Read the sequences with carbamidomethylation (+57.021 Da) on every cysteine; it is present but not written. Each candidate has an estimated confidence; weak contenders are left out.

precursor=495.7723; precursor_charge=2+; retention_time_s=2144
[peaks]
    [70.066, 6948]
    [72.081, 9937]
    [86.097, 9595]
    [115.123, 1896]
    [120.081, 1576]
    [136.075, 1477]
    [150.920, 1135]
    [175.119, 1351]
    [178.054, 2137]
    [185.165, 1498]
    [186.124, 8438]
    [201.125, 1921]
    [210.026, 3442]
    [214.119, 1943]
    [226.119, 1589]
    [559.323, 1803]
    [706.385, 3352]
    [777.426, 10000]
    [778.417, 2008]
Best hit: NVAFVEGVR
Probability correct: 0.99
Close rivals: none close
Mods: none
Explained intensity: 53%
Bond coverage: 4 of 8
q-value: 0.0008
Source protein: Acetyl-CoA acetyltransferase (RAM_13370, A0A9R0NV10)
Measured neutral mass: 989.530 Da
Ions assigned: {"72.081": "V immonium", "120.081": "F immonium", "175.119": "y1", "186.124": "a2", "214.119": "b2", "559.323": "y5", "706.385": "y6", "777.426": "y7"}

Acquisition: The sample material stems from Amycolatopsis mediterranei S699. The sample: material: cells. The peptides result from digestion with trypsin. The instrument used was Q Exactive.